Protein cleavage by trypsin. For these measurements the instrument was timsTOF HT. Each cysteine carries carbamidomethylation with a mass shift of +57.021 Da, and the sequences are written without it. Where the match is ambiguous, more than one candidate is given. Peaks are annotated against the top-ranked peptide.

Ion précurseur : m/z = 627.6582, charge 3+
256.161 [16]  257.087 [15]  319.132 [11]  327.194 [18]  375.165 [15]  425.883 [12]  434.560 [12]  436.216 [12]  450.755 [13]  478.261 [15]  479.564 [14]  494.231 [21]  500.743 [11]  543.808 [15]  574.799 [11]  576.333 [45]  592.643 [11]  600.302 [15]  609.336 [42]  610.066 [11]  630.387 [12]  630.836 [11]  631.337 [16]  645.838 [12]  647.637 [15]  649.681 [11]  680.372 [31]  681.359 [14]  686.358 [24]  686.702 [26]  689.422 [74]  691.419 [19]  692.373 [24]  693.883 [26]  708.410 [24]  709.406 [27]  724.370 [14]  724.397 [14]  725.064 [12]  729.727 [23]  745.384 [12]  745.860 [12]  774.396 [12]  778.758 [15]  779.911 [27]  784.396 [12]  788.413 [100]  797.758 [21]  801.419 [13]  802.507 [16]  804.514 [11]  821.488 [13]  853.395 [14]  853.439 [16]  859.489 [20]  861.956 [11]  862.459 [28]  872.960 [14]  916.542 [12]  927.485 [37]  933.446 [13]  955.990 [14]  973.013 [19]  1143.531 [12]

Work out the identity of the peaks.
y14(2+) 788.41
y5 609.34
y12(2+) 680.37
y14-NH3(2+) 779.91
y6 708.41
y11(2+)+i 631.34
y15-NH3(2+) 853.44
b4-H2O 375.17
y9(2+) 543.81
y7 821.49
y11(2+) 630.84
y15(2+) 861.96

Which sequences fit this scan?
#1 SAFSEVSSHQLVGYTLR - 0.99

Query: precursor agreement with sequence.
The calculated m/z comes out at 627.6549, for an error of +5.3 ppm.

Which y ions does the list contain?
y5, y6, y7, y9, y11, y12, y14 and y15.

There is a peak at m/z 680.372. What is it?
The ion observed at m/z 680.372 is y12(2+). It represents the last 12 residues (VSSHQLVGYTLR), charge 2+.

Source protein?
3-ketoacyl-CoA thiolase (NEF87_002423, A0ABY6HRK5), residues 27 to 43.